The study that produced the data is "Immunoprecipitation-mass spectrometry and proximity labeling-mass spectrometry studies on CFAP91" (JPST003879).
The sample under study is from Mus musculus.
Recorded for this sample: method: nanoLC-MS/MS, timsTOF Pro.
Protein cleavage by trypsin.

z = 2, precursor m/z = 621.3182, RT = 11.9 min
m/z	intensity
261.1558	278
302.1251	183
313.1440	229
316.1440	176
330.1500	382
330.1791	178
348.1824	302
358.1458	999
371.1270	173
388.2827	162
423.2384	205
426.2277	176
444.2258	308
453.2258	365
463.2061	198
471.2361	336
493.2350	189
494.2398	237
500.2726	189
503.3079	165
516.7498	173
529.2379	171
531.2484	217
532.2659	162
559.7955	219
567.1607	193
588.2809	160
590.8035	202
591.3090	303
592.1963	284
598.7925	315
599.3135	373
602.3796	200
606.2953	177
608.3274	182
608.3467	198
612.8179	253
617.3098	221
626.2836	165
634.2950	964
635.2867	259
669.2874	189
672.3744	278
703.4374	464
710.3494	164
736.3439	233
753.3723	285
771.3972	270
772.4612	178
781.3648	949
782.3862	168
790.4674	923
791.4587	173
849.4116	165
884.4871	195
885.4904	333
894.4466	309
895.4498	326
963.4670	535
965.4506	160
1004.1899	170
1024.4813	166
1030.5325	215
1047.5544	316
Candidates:
1. (cam)-HYIYFLSNK, probability 0.60
2. H(cam)YIYFLSNK, probability 0.30
Organism: Mus musculus
Fragment assignments, taking the likeliest candidate:
- y2, 261.1558
- a2, 330.1500
- y3-H2O, 330.1791
- y3, 348.1824
- b2, 358.1458
- b3-H2O, 453.2258
- b3, 471.2361
- y5-NH3, 591.3090
- y5, 608.3467
- precursor-NH3^2, 612.8179
- b4, 634.2950
- a5, 753.3723
- y6, 771.3972
- b5, 781.3648
- y7, 884.4871
- b6, 894.4466
- b6 M+1, 895.4498
- b7-H2O, 963.4670
- y8-NH3, 1030.5325
- y8, 1047.5544